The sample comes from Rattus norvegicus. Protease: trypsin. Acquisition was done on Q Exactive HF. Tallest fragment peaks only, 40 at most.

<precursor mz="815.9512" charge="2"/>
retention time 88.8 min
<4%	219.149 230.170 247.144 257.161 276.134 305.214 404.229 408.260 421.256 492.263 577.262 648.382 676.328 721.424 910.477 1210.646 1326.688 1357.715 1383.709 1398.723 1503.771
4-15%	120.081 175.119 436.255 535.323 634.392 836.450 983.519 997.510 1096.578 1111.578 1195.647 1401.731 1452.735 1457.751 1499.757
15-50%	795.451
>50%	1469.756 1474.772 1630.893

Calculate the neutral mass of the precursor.
1629.888 Da, calculated as (m/z − 1.00728) × 2.

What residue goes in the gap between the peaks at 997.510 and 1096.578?
The two peaks differ by 99.068; this matches valine (V), residue mass 99.068.

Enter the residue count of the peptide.
Number of residues: 11.

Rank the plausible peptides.
(+304.21)-MVVSDFQVFVR, 0.99

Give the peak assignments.
m/z 1630.893: parent
m/z 795.451: y6
m/z 836.450: b5
m/z 1195.647: y10
m/z 436.255: b1
m/z 175.119: y1
m/z 1096.578: y9
m/z 535.323: b2
m/z 120.081: imm. F
m/z 997.510: y8
m/z 1111.578: b7
m/z 634.392: b3
m/z 983.519: b6
m/z 1210.646: b8
m/z 408.260: a1
m/z 305.214: whole tag
m/z 910.477: y7
m/z 721.424: b4
m/z 421.256: y3
m/z 404.229: y3-NH3
m/z 1357.715: b9
m/z 257.161: y2-NH3
m/z 648.382: y5

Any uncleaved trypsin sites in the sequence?
Missed cleavages: none.

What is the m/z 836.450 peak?
The peak at m/z 836.450 is the ion b5, which here means the first 5 residues (MVVSD), charge 1+.